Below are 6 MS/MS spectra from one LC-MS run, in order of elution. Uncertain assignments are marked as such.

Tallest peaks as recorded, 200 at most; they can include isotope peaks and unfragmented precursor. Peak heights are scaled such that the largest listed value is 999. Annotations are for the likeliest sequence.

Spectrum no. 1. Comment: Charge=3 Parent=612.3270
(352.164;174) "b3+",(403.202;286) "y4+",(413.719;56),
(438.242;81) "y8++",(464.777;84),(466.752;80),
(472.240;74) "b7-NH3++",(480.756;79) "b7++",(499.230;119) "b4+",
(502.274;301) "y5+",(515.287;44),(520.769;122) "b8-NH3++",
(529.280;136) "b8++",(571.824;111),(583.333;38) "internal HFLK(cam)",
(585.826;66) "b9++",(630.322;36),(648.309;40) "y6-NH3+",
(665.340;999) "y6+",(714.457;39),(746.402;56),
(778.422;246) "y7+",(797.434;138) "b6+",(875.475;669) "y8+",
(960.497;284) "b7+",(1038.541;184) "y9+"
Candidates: {"DVHFLK(cam)YPIYVGGNR": "75%", "another sequence or form": "25%"}
Observed mass: 1833.959 Da

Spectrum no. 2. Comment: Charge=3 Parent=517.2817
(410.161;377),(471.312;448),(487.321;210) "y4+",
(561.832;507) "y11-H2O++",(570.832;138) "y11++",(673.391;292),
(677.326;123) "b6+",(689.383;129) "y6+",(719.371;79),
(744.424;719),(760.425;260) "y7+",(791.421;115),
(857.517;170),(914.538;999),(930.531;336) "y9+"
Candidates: {"FFDPLGLASDP(ox)VKK": "30%", "FFDP(ox)LGLASDPVKK": "5%", "another sequence or form": "65%"}
Observed mass: 1548.823 Da

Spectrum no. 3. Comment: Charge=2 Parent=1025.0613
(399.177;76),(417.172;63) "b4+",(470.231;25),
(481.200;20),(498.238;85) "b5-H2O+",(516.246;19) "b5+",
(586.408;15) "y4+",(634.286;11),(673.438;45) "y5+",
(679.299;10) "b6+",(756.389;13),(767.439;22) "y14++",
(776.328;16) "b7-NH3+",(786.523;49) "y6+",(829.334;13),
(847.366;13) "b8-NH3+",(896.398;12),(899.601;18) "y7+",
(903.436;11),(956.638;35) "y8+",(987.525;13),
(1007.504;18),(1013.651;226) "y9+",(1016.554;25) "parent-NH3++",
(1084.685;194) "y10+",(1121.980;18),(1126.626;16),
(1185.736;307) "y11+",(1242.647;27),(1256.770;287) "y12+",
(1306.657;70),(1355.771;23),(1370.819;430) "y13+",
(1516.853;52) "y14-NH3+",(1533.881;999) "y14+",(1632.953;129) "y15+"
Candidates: {"SNNTVYNATAGGIISK(cam)ILR": "70%", "another sequence or form": "30%"}
Observed mass: 2048.108 Da

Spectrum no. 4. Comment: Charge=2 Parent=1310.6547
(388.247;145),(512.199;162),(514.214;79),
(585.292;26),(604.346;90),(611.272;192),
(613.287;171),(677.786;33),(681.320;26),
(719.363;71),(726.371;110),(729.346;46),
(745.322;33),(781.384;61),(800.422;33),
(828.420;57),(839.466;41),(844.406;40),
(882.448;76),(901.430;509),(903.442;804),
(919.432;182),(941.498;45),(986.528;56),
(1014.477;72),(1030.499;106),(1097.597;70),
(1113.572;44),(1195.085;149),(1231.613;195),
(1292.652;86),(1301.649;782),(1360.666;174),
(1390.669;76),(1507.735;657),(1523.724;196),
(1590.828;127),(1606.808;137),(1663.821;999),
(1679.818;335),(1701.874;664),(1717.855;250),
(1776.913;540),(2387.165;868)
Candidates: not identified
Observed mass: 2619.295 Da

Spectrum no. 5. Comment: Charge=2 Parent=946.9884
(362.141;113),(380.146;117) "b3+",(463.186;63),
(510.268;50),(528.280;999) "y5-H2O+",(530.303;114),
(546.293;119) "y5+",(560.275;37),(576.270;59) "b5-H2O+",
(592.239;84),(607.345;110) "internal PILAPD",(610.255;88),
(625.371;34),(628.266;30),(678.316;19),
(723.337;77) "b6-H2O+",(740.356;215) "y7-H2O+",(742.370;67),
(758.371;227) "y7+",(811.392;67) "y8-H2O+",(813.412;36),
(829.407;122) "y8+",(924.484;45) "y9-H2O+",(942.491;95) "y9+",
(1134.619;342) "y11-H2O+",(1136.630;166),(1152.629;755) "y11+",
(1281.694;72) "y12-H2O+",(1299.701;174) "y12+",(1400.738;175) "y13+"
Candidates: {"YSEITFPILAPDP(ox)ATNK": "50%", "YSEITFPILAP(ox)DPATNK": "20%", "another sequence or form": "30%"}
Observed mass: 1891.962 Da

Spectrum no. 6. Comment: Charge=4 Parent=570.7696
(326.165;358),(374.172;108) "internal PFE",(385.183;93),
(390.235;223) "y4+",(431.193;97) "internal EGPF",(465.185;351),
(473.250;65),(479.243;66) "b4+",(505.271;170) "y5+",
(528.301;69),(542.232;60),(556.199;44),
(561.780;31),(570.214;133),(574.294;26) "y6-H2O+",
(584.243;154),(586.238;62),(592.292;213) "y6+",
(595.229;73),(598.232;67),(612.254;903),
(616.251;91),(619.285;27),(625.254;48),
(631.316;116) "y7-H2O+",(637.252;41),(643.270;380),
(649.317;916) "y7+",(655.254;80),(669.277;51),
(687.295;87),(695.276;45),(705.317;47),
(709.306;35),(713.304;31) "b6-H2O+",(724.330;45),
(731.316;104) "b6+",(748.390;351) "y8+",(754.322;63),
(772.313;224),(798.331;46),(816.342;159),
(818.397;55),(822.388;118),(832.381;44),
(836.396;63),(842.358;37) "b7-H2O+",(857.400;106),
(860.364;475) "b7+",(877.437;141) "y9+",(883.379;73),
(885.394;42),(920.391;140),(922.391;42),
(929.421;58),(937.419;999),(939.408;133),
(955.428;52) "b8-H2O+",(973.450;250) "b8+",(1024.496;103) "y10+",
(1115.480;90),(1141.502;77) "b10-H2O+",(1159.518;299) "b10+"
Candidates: {"LTYTLDEIEGPFEVGSDGSVK plus an aluminium ion in place of three protons (+23.958 Da), site not determined": "90%"}
Observed mass: 2279.049 Da

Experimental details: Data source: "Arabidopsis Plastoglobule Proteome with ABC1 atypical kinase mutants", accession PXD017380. The sample originates from Arabidopsis thaliana. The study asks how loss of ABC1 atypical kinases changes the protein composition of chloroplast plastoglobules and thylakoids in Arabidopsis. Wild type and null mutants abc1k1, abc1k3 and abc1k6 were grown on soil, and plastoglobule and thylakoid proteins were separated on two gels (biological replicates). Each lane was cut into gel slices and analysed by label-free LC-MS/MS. Sample details: strain: Col-0; time: 2.5 weeks growth; medium: soil, 16 hour photoperiod. The digest was prepared with trypsin. The spectra were recorded on Q Exactive.